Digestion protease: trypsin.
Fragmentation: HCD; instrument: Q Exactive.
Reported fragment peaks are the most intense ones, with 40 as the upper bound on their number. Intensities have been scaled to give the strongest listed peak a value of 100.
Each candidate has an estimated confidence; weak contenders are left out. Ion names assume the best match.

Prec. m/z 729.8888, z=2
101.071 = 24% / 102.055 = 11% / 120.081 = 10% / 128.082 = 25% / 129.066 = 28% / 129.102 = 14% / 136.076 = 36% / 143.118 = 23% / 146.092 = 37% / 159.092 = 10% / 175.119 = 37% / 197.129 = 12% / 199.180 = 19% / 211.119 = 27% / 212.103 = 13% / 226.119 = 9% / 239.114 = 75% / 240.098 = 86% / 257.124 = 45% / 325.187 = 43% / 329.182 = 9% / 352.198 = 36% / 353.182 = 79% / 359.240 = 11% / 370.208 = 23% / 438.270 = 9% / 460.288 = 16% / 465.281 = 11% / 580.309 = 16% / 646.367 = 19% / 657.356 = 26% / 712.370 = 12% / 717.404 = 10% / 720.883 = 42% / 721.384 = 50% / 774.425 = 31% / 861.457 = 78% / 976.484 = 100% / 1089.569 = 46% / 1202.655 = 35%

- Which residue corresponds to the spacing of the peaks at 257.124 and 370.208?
  Gap 113.084: leucine or isoleucine (L/I), residue mass 113.084.

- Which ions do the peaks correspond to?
  175.119  y1
359.240  y3
460.288  y4
646.367  y5
717.404  y6
774.425  y7
861.457  y8
976.484  y9
1089.569  y10
1202.655  y11
257.124  b2
370.208  b3
239.114  b2-H2O
240.098  b2-NH3
352.198  b3-H2O
353.182  b3-NH3
465.281  b4-H2O
580.309  b5-H2O
101.071  a1
720.883  prec-H2O++
129.066  internal GA
159.092  imm(W)
721.384  prec-H2O++ M+1

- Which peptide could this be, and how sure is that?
  QQLIDSGAWTALR, probability 0.99

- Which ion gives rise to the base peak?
  The ion y9 accounts for m/z 976.484: the last 9 residues (DSGAWTALR), charge 1+.

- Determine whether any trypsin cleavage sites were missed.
  The peptide contains none.